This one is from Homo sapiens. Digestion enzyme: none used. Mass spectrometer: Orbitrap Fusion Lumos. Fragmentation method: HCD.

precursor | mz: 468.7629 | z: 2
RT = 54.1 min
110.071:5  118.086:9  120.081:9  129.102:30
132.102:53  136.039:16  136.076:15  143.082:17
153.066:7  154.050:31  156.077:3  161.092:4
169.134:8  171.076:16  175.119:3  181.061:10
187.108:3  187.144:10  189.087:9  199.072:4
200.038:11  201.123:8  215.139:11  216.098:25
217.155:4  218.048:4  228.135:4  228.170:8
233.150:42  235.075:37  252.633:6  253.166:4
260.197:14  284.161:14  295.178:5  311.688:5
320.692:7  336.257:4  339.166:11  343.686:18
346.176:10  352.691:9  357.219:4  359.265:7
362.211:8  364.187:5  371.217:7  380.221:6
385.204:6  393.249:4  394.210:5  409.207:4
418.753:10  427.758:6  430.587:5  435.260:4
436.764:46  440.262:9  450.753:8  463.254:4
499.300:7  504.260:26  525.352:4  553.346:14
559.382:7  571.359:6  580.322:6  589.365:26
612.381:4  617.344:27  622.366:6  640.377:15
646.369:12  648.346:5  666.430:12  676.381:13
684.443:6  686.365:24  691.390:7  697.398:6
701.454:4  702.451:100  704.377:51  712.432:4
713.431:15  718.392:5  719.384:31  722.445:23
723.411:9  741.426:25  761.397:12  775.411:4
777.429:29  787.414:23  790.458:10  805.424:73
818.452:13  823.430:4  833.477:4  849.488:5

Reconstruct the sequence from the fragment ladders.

Precursor record: m/z 468.7629 | charge 2+ | neutral mass 935.511 Da.

Reading from the C-terminal end, the y series starts at water plus a proton (19.018):
y1 132.102: +113.084 = L/I
y2 233.150: +101.048 = T
y(n) 589.365: +356.215 = a gap of unknown composition
y(n) 702.451: +113.086 = L/I
y(n) 849.488: +147.037 = M(+15.99)
From the final y ion to the whole peptide (MH+): 87.03 = S

Here is the b series, read from the N-terminus and starting from a proton (1.007):
b2 235.075: +234.068 = tentatively C + M, or M(+15.99) + S, order unknown
b4 504.260: +269.185 = tentatively L/I + R, order unknown
b5 617.344: +113.084 = L/I
b6 704.377: +87.033 = S
b7 805.424: +101.047 = T
Mass difference, last b ion to MH+ minus H2O: 113.08 = L/I

Given the precursor mass, the b ion at 504.260 and the y ion at 589.365 break bonds that are 156.10 apart: R

The spectrum is assigned to SM[Oxidation]LRISTI, calculated mass 935.511 Da. The masses do not tell L from I, so that choice is not read from the ladders.

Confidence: almost certain
Identified fragments: y1 +I (132.102), y2 +T (233.150), y5 +RIS (589.365), y6 +L (702.451), y7 +M[Oxidation] (849.488), b2 +SM[Oxidation] (235.075), b4 +LR (504.260), b4²⁺ (252.633), b5 +I (617.344), b6 +S (704.377), b6²⁺ (352.691), b7 +T (805.424), y2-H2O (215.139), y5-H2O (571.359), y6-H2O (684.443), b2-CH4SO (171.076), b3-CH4SO (284.161), b4-CH4SO (440.262), b5-CH4SO (553.346), b6-CH4SO (640.377), b6-H2O (686.365), b6-H2O²⁺ (343.686), b7-CH4SO (741.426), b7-H2O (787.414), b7-H2O²⁺ (394.210), a6 (676.381), a7 (777.429), precursor-CH4SO²⁺ (436.764), int. ST-CO (161.092), int. ST (189.087), int. IS (201.123)
Looks chimeric with: TTARAFAVV/2 at m/z 468.27, with y1 (118.086), y2 (217.155), y4 (435.260), b6 (648.346), b7 (719.384), b8 (818.452)